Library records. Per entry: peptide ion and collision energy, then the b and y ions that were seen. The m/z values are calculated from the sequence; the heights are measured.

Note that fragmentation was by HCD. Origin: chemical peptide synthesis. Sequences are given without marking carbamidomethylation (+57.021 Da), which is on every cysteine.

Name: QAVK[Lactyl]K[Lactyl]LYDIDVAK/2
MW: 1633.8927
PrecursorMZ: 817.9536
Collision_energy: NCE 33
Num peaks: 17
147.113 36 y1
200.103 52 b2
218.150 75 y2
299.171 69 b3
317.218 44 y3
432.245 42 y4
499.287 27 b4
545.329 49 y5
660.356 37 y6
668.872 11 y10++
699.404 7 b5
812.488 7 b6
823.420 79 y7
936.504 100 y8
1136.620 84 y9
1336.736 46 y10
1435.804 23 y11

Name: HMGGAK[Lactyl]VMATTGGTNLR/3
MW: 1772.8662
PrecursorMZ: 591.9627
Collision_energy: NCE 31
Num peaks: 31
175.119 31 y1
269.107 13 b2
288.203 4 y2
326.128 2 b3
327.655 41 b6++
359.696 3 y7++
377.189 25 b7++
383.150 5 b4
402.246 1 y3
410.220 3 y8++
442.710 2 b8++
454.187 12 b5
478.228 3 b9++
503.294 6 y4
528.752 3 b10++
560.315 25 y5
560.793 3 y11++
617.337 54 y6
636.297 2 b13++
654.303 45 b6
696.369 1 y13++
718.384 38 y7
753.371 100 b7
753.391 100 y15++
819.432 43 y8
884.412 18 b8
890.469 17 y9
955.449 11 b9
1021.510 7 y10
1056.496 1 b10
1120.578 1 y11

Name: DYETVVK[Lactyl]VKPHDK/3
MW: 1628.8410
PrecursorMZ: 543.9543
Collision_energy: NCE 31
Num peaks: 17
147.113 79 y1
262.140 19 y2
279.098 33 b2
399.199 7 y3
408.140 2 b3
462.269 36 y7++
496.251 42 y4
503.758 10 b8++
509.188 2 b4
511.803 17 y8++
561.338 9 y9++
611.861 47 y10++
624.346 35 y5
676.383 100 y11++
723.415 42 y6
923.531 25 y7
1022.599 19 y8

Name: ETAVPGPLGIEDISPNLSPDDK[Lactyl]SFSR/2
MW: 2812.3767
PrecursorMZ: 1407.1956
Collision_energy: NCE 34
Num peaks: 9
175.119 49 y1
262.151 21 y2
302.135 44 b3
696.367 96 y5
761.363 27 y13++
1023.474 100 y8
1110.506 59 y9
1434.686 62 y12
1521.718 47 y13

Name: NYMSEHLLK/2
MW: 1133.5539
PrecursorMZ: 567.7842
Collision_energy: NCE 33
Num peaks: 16
147.113 26 y1
260.197 13 y2
278.114 30 b2
363.711 3 y6++
373.281 10 y3
409.154 12 b3
429.231 6 y7++
510.340 14 y4
510.763 8 y8++
639.382 8 y5
726.414 75 y6
762.288 6 b6
857.455 100 y7
875.372 6 b7
988.456 3 b8
1020.518 10 y8

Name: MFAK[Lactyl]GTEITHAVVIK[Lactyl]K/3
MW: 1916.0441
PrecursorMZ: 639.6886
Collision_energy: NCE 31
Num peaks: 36
147.113 50 y1
279.116 94 b2
347.229 99 y2
350.153 37 b3
433.777 23 y7++
460.313 39 y3
475.736 1 b8++
526.260 1 b9++
540.842 5 y9++
550.269 7 b4
559.381 30 y4
594.790 3 b10++
605.364 19 y10++
607.291 5 b5
630.308 6 b11++
655.888 12 y11++
658.450 24 y5
679.842 2 b12++
684.398 100 y12++
708.339 1 b6
729.487 29 y6
784.456 55 y13++
785.919 1 b14++
819.975 74 y14++
837.381 1 b7
866.546 18 y7
893.509 22 y15++
967.594 40 y8
1080.678 16 y9
1209.720 9 y10
1259.609 1 b11
1310.768 9 y11
1358.677 1 b12
1367.789 21 y12
1457.746 1 b13
1567.905 1 y13

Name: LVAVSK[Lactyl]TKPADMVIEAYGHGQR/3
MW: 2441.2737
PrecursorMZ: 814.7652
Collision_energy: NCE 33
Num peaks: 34
175.119 17 y1
213.160 64 b2
249.133 6 y4++
284.197 55 b3
303.178 6 y2
359.175 9 y6++
360.199 15 y3
383.265 5 b4
394.694 11 y7++
459.215 13 y8++
497.258 15 y4
515.757 10 y9++
554.279 40 y5
591.840 5 b11++
657.360 10 b12++
717.343 48 y6
771.461 6 b7
772.370 9 y14++
788.380 62 y7
836.417 14 y15++
886.941 7 y16++
917.422 77 y8
986.999 4 y17++
996.609 7 b9
1030.506 100 y9
1030.515 100 y18++
1080.049 12 y19++
1115.568 32 y20++
1129.575 15 y10
1182.673 16 b11
1260.615 15 y11
1313.713 13 b12
1412.782 14 b13
1543.732 45 y14

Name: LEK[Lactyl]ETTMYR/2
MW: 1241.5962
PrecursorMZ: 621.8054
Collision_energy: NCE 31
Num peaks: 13
175.119 66 y1
243.134 46 b2
338.182 20 y2
443.250 27 b3
469.223 20 y3
500.742 22 y7++
565.263 5 y8++
570.270 36 y4
572.293 2 b4
671.318 100 y5
800.361 98 y6
1000.477 90 y7
1129.519 21 y8